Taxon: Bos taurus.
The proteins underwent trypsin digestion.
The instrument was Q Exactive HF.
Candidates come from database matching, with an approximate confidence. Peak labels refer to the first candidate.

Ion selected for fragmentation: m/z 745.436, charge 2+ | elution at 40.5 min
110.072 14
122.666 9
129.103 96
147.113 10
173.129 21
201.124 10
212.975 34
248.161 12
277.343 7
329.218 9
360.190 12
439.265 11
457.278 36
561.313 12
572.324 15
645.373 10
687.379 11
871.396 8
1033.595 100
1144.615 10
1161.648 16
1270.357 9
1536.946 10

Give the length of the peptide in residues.
13 residues in total.

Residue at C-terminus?
The residue is lysine (K).

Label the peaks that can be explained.
y1 (147.11), y2 (248.16), y9 (1033.60), y10 (1161.65), y11++ (645.37), b2 (201.12), b3 (329.22), b4 (457.28), b10++ (572.32), y1-H2O (129.10), y10-NH3 (1144.62), b4-H2O (439.27), a2 (173.13), internal PVY (360.19)

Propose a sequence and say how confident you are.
{"TVKQPVYIVDVTK": "firm"}

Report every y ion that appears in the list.
y1, y2, y9, y10 and y11.

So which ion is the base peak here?
That peak, m/z 1033.595, is y9: the last 9 residues (PVYIVDVTK), charge 1+.

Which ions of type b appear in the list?
b2, b3, b4 and b10.

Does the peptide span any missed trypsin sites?
No cut occurred after K3, so the count is 1.